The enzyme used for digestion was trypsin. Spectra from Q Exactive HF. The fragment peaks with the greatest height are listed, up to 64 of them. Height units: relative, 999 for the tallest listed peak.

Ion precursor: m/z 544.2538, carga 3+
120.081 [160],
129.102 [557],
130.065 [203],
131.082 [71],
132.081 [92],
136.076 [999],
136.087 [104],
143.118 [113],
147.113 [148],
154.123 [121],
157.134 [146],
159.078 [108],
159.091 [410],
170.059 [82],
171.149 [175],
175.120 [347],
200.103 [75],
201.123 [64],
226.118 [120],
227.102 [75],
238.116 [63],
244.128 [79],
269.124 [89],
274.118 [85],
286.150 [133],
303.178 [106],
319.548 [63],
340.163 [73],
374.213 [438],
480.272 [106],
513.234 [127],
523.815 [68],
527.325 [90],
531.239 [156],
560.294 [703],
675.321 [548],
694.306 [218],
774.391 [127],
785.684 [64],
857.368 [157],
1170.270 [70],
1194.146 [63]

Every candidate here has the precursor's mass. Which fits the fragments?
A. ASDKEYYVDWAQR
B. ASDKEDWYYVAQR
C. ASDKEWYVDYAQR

The answer is A.

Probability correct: 99%
Identified fragments: a2 at 131.082, imm. Y at 136.076, b2 at 159.078, imm. W at 159.091, y1 at 175.120, int(AQ) at 200.103, int(DK) at 244.128, y2-NH3 at 286.150, y2 at 303.178, y3 at 374.213, b5-H2O at 513.234, b5 at 531.239, y4 at 560.294, y5 at 675.321, b6 at 694.306, y6 at 774.391, b7 at 857.368